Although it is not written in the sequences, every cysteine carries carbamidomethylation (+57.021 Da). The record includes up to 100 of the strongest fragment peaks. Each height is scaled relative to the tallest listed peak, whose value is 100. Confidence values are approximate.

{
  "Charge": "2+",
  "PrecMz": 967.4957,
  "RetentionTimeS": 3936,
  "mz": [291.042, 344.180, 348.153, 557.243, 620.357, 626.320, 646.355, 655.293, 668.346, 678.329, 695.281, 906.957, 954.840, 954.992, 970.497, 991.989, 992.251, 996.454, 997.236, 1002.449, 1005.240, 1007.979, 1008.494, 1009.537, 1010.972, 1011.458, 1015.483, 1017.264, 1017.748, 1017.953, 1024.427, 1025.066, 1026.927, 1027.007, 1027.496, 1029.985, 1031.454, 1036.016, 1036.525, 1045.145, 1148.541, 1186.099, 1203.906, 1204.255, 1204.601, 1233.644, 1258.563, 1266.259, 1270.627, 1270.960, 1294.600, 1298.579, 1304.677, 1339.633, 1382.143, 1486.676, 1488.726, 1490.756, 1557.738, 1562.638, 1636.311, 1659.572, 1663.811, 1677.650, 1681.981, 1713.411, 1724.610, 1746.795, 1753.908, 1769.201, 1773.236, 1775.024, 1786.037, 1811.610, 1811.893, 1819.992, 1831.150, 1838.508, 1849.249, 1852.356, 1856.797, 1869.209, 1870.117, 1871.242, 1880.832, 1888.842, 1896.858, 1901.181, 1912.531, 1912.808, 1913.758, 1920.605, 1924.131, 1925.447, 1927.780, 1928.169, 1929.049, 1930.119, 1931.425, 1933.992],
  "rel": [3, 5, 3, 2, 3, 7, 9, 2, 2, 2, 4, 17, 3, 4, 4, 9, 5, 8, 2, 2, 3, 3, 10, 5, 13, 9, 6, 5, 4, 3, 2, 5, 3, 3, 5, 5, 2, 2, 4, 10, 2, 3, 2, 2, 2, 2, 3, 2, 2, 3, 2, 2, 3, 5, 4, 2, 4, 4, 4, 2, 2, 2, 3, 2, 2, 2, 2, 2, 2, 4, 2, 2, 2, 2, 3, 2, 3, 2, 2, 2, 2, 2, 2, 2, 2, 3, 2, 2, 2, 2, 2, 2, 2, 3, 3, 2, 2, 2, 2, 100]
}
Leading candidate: GCLISVASASILSENVEGK (0.60)
Precursor neutral mass: 1932.977 Da
Peak labels:
  1233.64 y12+
  1304.68 y13+
  1490.76 y15+
  1933.99 precursor+

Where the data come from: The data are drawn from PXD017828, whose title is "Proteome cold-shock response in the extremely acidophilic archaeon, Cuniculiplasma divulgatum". The sample under study is from Cuniculiplasma divulgatum. Sample details: strain: S5 (JCM 30642T); material: cells; medium: modified DSMZ medium 88. Proteins were subjected to digestion with trypsin.